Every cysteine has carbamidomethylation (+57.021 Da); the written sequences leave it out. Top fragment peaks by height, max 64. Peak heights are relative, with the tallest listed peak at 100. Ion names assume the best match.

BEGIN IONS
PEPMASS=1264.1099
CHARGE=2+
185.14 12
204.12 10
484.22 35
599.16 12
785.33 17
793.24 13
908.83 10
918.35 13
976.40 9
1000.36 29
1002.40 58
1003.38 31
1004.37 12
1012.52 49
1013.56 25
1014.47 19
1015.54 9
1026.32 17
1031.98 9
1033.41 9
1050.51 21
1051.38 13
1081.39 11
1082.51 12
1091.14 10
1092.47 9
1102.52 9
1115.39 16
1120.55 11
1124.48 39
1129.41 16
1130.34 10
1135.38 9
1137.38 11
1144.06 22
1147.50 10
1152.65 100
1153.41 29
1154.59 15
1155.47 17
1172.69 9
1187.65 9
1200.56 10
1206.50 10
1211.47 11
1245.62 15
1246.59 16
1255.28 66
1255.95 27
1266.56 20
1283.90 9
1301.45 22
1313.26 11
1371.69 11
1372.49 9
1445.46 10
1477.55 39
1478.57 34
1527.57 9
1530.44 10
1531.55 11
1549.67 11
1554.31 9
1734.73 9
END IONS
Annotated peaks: 185.14: y_1, 484.22: y_4, 599.16: y_5, 785.33: y_7, 793.24: b_9, 1000.36: y_10, 1031.98: y_20++, 1033.41: b_11-NH3, 1050.51: b_11, 1051.38: b_11 isotope, 1124.48: y_22++, 1129.41: y_11, 1130.34: y_11 isotope, 1147.50: b_12, 1152.65: y_23++, 1255.28: p-H2O++, 1477.55: y_14, 1478.57: y_14 isotope, 1527.57: b_15, 1734.73: y_16
Candidates, best first:
#1 SK[+8.0142]GPSAAGEQEPDK[+8.0142]ESGASVDEVAR[+10.0083] (99%)
Mods: a heavy SILAC label on K2, a heavy SILAC label on K14 and a heavy SILAC label on R25; Molecular formula: C83[13C]18H165N23[15N]8O43; Measured neutral mass: 2526.205 Da; Order taken from the database: S1-K2, P4-S5, A6-E9, Q10-E11, D13-K14, S16-A18, S19-V20, E22-A24

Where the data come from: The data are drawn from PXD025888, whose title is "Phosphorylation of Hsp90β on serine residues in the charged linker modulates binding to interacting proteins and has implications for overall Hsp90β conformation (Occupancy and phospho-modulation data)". The sample was taken from Homo sapiens. Spectra from Orbitrap Fusion. Low-resolution MS/MS; allow 0.5 m/z on fragment masses.